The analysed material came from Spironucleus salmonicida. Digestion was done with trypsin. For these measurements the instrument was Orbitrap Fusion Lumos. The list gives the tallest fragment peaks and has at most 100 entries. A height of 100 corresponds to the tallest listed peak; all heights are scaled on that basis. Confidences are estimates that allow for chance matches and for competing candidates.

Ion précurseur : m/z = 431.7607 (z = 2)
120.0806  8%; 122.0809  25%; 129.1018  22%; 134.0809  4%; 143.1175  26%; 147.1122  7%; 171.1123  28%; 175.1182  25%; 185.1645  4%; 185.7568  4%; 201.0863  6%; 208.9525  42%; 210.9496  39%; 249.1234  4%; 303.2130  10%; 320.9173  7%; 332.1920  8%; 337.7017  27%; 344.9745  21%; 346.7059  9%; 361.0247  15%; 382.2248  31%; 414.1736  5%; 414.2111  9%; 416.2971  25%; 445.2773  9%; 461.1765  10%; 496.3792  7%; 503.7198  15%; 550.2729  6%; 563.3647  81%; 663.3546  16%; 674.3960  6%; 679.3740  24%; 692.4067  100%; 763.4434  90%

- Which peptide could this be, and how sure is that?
  VAEFLKR
Match confidence: 0.99

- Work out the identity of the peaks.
  692.4067 (y_5+), 763.4434 (y_6+), 563.3647 (y_4+), 382.2248 (y_6++), 171.1123 (b_2+), 337.7017 (y_5-H2O++), 143.1175 (a_2+), 416.2971 (y_3+), 175.1182 (y_1+), 303.2130 (y_2+), 346.7059 (y_5++), 120.0806 (Imm-F), 201.0863 (internal AE), 674.3960 (y_5-H2O+)

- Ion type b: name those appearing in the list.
  b2.

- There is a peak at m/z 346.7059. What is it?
  The signal at m/z 346.7059 corresponds to y_5++, namely the last 5 residues (EFLKR), charge 2+.